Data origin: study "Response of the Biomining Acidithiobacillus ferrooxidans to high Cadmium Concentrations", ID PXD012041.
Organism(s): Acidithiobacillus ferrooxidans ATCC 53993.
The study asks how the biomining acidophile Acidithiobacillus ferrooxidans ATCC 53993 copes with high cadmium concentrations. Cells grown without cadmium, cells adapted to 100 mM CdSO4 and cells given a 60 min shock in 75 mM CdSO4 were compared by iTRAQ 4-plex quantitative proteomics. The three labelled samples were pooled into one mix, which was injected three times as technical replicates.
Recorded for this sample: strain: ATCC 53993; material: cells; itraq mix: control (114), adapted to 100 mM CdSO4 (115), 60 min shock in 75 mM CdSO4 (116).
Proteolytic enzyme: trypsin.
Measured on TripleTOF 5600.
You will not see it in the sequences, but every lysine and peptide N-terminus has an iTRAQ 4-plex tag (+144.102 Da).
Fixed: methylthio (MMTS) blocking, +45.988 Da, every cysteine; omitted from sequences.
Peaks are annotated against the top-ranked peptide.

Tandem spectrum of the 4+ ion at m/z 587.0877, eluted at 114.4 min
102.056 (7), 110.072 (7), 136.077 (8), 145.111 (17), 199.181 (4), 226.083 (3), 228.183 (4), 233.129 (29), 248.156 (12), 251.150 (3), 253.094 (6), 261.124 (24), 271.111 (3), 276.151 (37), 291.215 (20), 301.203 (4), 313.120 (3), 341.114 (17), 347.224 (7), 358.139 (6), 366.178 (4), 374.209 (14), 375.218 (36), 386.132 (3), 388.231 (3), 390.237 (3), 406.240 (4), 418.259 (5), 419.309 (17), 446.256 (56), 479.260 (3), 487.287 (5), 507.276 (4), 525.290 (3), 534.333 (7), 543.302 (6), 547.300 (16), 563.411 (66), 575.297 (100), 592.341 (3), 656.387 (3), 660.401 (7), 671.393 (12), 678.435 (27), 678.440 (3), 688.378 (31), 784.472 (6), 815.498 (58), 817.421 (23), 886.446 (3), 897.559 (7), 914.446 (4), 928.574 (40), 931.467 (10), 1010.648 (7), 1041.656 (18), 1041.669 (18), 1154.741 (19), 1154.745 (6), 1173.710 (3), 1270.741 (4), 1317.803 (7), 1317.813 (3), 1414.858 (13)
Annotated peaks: immonium E = 102.056, immonium H = 110.072, immonium Y = 136.077, whole tag = 145.111, int PY-CO = 233.129, a(1) = 248.156, int LH = 251.150, int HD = 253.094, int PY = 261.124, b(1) = 276.151, y(1) = 291.215, a(2) = 347.224, int LHD = 366.178, int PYI = 374.209, b(2) = 375.218, int DK = 388.231, int YIL = 390.237, a(3) = 418.259, b(3) = 446.256, int LLHD = 479.260, int HDK = 525.290, a(4) = 547.300, y(2) = 563.411, b(4) = 575.297, y(3) = 678.440, b(5) = 688.378, y(4) = 815.498, b(6) = 817.421, b(7)-NH3 = 914.446, y(5) = 928.574, b(7) = 931.467, y(6) = 1041.669, y(7) = 1154.745, y(8) = 1317.813, y(9) = 1414.858
Ranked matches:
  MVAELENPYILLHDKK (confidence 99%)
Formula: C99[13C]9H177N24[15N]3O28S | Calculated monoisotopic mass: 2344.3190 Da | Explained intensity: 76% | Backbone bonds with an ion: 15 of 15 | Species: Acidithiobacillus ferrooxidans | Residues the ladder does not order: none